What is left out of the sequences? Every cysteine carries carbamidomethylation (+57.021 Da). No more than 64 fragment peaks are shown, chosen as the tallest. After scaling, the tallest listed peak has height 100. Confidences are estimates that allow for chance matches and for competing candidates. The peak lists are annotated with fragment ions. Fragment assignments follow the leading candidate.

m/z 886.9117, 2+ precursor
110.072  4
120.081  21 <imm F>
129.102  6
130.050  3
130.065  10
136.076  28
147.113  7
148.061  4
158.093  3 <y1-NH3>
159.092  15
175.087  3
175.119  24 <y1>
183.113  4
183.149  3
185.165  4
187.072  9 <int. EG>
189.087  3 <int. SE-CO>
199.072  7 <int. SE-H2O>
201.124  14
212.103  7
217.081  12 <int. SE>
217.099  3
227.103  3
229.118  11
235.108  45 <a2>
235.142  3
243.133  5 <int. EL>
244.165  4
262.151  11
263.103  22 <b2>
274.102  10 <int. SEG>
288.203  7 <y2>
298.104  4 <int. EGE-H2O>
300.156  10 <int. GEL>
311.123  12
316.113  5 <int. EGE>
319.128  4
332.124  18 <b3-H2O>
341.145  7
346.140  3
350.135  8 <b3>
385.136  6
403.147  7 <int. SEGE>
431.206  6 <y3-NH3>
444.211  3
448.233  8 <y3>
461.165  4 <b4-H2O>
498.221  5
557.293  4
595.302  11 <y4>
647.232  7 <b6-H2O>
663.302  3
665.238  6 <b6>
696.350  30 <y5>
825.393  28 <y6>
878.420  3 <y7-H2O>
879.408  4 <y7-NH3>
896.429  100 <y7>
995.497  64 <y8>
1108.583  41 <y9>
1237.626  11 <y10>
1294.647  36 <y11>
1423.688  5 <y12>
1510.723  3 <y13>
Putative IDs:
* DFSEGELVAETFCLR (almost certain, 99%)
Bond coverage: 13 of 14; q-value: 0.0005

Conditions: Species in the dataset: Spodoptera frugiperda and Trichoplusia ni. Sample details: strain: Sf21; material: cells; extract: tryptic peptides, high pH reversed-phase prefractionated; method: MaxQuant Andromeda peak list, HCD FTMS. Proteolytic enzyme: trypsin. Processing: isotope clusters collapsed and converted to charge 1; other peaks left as measured.